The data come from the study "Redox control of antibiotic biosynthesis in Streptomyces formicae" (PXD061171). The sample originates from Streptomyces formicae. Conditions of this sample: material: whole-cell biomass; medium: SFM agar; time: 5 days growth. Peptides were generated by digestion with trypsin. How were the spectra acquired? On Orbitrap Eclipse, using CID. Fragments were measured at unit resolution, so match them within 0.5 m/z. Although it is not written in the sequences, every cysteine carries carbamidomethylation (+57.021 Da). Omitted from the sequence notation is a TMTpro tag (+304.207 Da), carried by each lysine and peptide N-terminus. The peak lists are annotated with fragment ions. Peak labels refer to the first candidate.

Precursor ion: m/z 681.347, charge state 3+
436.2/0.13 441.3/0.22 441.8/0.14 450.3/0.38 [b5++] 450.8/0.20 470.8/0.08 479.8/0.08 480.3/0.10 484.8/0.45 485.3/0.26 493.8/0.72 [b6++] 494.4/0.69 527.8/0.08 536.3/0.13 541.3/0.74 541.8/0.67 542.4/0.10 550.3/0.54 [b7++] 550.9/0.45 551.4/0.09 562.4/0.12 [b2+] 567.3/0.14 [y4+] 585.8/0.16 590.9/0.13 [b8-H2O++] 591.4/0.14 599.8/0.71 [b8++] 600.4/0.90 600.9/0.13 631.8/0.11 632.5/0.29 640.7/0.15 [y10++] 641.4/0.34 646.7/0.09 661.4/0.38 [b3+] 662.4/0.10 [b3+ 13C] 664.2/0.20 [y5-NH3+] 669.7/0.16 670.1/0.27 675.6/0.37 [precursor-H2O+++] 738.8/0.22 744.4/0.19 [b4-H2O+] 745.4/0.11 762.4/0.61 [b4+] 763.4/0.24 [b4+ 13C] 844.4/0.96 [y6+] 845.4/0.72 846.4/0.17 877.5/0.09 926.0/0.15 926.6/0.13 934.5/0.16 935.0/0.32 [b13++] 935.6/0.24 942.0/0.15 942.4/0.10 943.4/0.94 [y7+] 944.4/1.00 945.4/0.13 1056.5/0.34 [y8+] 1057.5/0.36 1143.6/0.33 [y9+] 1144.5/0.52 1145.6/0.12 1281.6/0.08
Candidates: {"EQVTHSLVYNYNDR": "99%"}
PTMs: only the fixed ones
Bond coverage: 9 of 13
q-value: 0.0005
Protein match: Large ribosomal subunit protein bL20 (rplT, A0ABY3WWE1)